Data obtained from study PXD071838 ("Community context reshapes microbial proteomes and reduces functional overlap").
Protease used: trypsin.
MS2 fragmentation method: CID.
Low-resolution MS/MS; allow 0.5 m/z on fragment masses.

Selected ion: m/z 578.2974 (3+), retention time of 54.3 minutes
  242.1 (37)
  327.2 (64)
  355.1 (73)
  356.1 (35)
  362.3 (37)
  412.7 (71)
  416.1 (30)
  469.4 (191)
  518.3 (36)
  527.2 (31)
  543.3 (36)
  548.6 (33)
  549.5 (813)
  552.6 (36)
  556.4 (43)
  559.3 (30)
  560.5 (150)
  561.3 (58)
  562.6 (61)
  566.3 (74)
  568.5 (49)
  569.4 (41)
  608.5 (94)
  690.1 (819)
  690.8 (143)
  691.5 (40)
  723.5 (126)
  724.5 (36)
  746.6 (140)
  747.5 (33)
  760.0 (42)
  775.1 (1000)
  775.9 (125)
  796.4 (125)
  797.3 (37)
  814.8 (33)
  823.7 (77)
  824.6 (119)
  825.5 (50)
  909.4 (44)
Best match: SPGIYYDITYDKLGK
How sure: 99%
PTMs: none | Precursor mass error: -0.9 ppm | Share of listed intensity explained: 81% | Bonds covered: 9 of 14 | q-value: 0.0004 | Stretches of unproven order: Y6-D7, D11-K15
Annotated peaks: y(5) (560.5), y(6) +Y (723.5), y(6)^2+ (362.3), y(7) +T (824.6), y(7)^2+ (412.7), y(8)^2+ +I (469.4), y(10)^2+ +YD (608.5), y(11)^2+ +Y (690.1), y(12)^2+ +I (746.6), y(13)^2+ +G (775.1), y(14)^2+ +P (823.7), y(14)^3+ (549.5), b(3) +SPG (242.1), b(4) +I (355.1), b(5) +Y (518.3), b(7) +YD (796.4), b(8) +I (909.4), y(5) isotope (561.3), y(6) isotope (724.5), b(7) isotope (797.3), y(7) isotope (825.5)